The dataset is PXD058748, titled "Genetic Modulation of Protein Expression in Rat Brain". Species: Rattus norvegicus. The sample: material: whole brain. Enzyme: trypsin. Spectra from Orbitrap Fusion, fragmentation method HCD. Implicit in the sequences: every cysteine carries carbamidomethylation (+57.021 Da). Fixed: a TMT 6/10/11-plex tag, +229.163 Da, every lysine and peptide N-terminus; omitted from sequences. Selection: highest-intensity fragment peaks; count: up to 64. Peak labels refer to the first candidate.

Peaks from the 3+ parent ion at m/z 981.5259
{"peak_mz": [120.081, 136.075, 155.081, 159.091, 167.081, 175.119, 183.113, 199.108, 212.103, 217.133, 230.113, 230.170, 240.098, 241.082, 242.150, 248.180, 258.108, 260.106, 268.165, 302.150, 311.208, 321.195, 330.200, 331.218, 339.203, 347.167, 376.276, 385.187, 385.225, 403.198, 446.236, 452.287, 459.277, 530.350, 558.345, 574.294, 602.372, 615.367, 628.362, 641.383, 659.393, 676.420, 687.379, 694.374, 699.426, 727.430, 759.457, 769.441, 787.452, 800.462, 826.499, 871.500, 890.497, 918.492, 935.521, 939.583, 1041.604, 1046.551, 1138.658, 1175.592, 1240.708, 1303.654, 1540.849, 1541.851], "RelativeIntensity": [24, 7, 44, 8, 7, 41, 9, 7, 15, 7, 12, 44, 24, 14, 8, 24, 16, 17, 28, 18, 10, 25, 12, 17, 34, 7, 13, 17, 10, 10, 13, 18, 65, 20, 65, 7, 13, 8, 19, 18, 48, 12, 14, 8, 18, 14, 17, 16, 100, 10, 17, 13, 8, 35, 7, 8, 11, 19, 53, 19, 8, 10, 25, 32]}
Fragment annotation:
- y1 +R, 175.119
- y3 +GD, 347.167
- y4 +V, 446.236
- y5 +Q, 574.294
- y6 +L, 687.379
- y7 +I, 800.462
- y8 +A, 871.500
- y10 +GL, 1041.604
- y11 +P, 1138.658
- y15, 1540.849
- b1 +T, 331.218
- b2 +Q, 459.277
- b3 +V, 558.345
- b4 +T, 659.393
- b5 +Q, 787.452
- b6 +M, 918.492
- b7 +Q, 1046.551
- b8 +E, 1175.592
- b9 +Q, 1303.654
- b4-H2O, 641.383
- b5-H2O, 769.441
- a3, 530.350
- a5, 759.457
- a6, 890.497
- internal PG, 155.081
- internal TP, 199.108
- internal TQ-H2O, 212.103
- internal TQ, 230.113
- internal QE-H2O, 240.098
- internal LQ, 242.150
- internal QE, 258.108
- internal QM, 260.106
- internal PGL, 268.165
- internal PGF, 302.150
- internal PGLA, 339.203
- internal PGFT, 403.198
- internal PGLAI, 452.287
- Imm-F, 120.081
- whole tag, 230.170
- y15 iso1, 1541.851
ID: TQVTQMQEQVPGFTPGLAILQVGDR
Confidence: 0.99
Elemental formula: C126[13C]4H213N34[15N]O40S; Calculated mass: 2941.5534 Da; Precursor mass error: +0.8 ppm; Bond coverage: 19 of 24; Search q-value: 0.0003; Source protein: C-1-tetrahydrofolate synthase, cytoplasmic (Mthfd1, P27653); Precursor neutral mass: 2941.556 Da